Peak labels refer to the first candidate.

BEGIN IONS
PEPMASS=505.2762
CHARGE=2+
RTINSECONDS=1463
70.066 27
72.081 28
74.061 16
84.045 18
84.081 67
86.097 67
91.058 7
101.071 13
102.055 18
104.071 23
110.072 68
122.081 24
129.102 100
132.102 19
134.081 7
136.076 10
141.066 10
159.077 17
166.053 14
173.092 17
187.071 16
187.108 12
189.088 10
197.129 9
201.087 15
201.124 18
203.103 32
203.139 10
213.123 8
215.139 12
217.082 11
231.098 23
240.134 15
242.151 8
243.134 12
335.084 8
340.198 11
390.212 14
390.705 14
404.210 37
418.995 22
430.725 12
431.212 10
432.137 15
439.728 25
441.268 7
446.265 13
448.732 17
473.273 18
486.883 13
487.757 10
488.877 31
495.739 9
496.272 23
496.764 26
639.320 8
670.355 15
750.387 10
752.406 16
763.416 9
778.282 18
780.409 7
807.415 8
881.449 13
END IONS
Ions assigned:
imm E-H2O	84.05
imm K-NH3	84.08
imm L/I	86.10
imm E	102.06
imm H	110.07
y1	132.10
y2	203.14
b2-H2O	240.13
y3	340.20
b7 2+	404.21
b8-H2O 2+	430.73
b8-NH3 2+	431.21
b8 2+	439.73
p-H2O 2+	496.27
p-NH3 2+	496.76
y6	639.32
b6	670.36
y7	752.41
b7	807.42
y8	881.45
Sequence: KEINNAHAI
Conf.: 0.99
Molecular formula: C43H72N14O14; Precursor mass error: +2.6 ppm; Intensity explained: 40%; Cleavages seen: 6 of 8; Neutral mass: 1008.538 Da

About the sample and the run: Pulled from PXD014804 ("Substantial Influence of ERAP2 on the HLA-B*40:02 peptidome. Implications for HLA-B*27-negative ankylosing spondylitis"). The sample was sourced from Homo sapiens. Experimental condition: strain: HMy2.C1R transfected with HLA-B*40:02; material: B lymphoblastoid cells; extract: HLA class I-bound peptides (W6/32 immunoaffinity, acid elution). Peptides analyzed as is, no protease digest. Instrument: Q Exactive; fragmentation: HCD.